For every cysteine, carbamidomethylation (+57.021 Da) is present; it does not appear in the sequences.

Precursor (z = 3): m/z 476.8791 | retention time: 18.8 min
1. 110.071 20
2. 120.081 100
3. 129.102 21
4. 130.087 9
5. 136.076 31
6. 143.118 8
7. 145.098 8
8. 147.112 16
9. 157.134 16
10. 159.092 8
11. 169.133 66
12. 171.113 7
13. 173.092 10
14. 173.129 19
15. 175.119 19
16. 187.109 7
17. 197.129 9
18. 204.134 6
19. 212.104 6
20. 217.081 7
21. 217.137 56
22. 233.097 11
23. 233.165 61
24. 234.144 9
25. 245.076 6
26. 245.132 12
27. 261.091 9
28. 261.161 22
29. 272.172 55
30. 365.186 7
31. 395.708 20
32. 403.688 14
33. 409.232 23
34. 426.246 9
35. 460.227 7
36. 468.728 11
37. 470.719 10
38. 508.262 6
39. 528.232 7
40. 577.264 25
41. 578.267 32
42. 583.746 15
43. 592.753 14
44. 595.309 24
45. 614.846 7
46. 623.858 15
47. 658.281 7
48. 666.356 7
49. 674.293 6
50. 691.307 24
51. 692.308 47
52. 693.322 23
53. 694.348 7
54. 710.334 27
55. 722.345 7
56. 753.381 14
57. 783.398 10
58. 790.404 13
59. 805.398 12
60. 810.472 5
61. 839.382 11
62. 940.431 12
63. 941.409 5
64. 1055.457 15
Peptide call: LMEDTEDWHPR [99%]
Mods: none | Elemental formula: C61H89N17O21S | Precursor error: +1.1 ppm | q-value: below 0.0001 | Neutral mass: 1427.615 Da
Fragment annotation:
m/z 217.137: a2
m/z 272.172: y2
m/z 710.334: y5
m/z 595.309: y4
m/z 409.232: y3
m/z 110.071: immonium H
m/z 175.119: y1
m/z 583.746: y9-H2O(2+)
m/z 1055.457: y8
m/z 592.753: y9(2+)
m/z 940.431: y7
m/z 245.132: b2
m/z 839.382: y6
m/z 470.719: y7(2+)
m/z 159.092: immonium W
m/z 528.232: y8(2+)

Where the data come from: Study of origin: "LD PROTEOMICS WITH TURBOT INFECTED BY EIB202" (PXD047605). Sample from Scophthalmus maximus. Sample conditions: material: liver lipid droplets; time: 48 hours post-injection; treatment: PBS injection (control). The sample was digested using trypsin. MS/MS on Q Exactive HF, fragmentation by HCD.